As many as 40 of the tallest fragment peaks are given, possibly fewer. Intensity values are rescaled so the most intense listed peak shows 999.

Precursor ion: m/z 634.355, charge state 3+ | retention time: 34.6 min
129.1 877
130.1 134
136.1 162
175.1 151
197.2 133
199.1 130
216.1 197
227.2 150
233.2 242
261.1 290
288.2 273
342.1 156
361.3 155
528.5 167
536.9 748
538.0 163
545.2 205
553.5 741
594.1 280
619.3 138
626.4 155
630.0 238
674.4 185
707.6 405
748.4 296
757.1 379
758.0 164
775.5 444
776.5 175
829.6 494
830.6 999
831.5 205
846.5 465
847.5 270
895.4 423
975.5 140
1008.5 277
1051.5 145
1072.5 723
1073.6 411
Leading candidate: KIFVGGLNPEATEEKIR (very strong, 99%)
Mods: none
Molecular formula: C85H141N23O26
Monoisotopic mass: 1900.0418 Da
Backbone bonds with an ion: 11 of 16
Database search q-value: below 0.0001
From protein: Heterogeneous nuclear ribonucleoprotein A/B (Hnrnpab, Q99020)
Location: 160-176
Precursor neutral mass: 1900.043 Da
Order not shown by the fragments: K1-I2, G5-L7, E13-K15
Matched peaks: 175.1 (y1); 288.2 (y2); 361.3 (a3); 528.5 (b10^2); 536.9 (y9^2); 545.2 (y4 or b5); 594.1 (y10^2); 674.4 (y5); 707.6 (y13^2); 757.1 (y14^2); 775.5 (y6); 776.5 (y6 M+1); 829.6 (b8); 830.6 (y15^2); 846.5 (y7); 847.5 (y7 M+1); 975.5 (y8); 1072.5 (y9); 1073.6 (y9 M+1)

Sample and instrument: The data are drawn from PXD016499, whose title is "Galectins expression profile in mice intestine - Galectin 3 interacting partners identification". Organism: Mus musculus. Recorded for this sample: strain: C57BL/6; material: jejunum enterocytes. Digestion of the proteins employed trypsin. Ions fragmented via HCD. The fragment scans are low resolution (about ±0.5 m/z).